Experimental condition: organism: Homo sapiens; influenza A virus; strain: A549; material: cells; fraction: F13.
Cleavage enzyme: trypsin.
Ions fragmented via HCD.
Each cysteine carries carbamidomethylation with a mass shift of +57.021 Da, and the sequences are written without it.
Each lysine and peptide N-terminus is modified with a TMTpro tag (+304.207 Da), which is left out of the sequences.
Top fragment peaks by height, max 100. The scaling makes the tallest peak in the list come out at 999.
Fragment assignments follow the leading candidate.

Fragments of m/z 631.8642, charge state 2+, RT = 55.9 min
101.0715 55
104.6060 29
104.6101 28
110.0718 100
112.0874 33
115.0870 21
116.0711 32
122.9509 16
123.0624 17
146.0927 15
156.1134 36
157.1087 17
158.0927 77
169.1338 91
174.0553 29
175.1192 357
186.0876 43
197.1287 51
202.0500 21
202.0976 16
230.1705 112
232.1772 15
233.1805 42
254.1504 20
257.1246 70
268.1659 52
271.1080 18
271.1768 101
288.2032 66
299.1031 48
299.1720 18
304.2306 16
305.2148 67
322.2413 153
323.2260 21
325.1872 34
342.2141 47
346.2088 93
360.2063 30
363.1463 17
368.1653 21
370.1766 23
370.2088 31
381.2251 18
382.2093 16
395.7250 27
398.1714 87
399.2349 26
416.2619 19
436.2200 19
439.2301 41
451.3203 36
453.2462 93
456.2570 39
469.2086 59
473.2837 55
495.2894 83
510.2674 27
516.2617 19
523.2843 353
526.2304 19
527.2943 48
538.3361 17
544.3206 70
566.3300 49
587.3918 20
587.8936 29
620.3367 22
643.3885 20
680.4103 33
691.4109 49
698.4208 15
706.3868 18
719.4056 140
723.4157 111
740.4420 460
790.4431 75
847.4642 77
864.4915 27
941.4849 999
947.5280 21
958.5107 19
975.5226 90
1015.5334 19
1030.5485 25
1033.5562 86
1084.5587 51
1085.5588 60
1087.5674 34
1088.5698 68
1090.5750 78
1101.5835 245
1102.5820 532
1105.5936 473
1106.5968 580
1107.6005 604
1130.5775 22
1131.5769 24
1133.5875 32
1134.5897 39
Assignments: 175.1192 y1 +R | 288.2032 y2 +I | 416.2619 y3 +Q | 473.2837 y4 +G | 544.3206 y5 +A | 643.3885 y6 +V | 740.4420 y7 +P | 523.2843 b1 +W(diox) | 620.3367 b2 +P | 719.4056 b3 +V | 790.4431 b4 +A | 847.4642 b5 +G | 975.5226 b6 +Q | 157.1087 y1-H2O | 158.0927 y1-NH3 | 271.1768 y2-NH3 | 399.2349 y3-NH3 | 456.2570 y4-NH3 | 527.2943 y5-NH3 | 723.4157 y7-NH3 | 495.2894 a1 | 691.4109 a3 | 947.5280 a6 | 257.1246 int(AGQ) | 268.1659 int(PVA) | 299.1720 int(GQI) | 325.1872 int(PVAG) | 370.2088 int(AGQI) | 453.2462 int(PVAGQ) | 566.3300 int(PVAGQI) | 101.0715 immonium Q | 112.0874 immonium R-NH3 | 305.2148 tag ion
Best candidate: W(diox)PVAGQIR (0.90)
Mods: dioxidation on W1
Monoisotopic mass: 1261.7104 Da
Backbone bonds with an ion: 7 of 7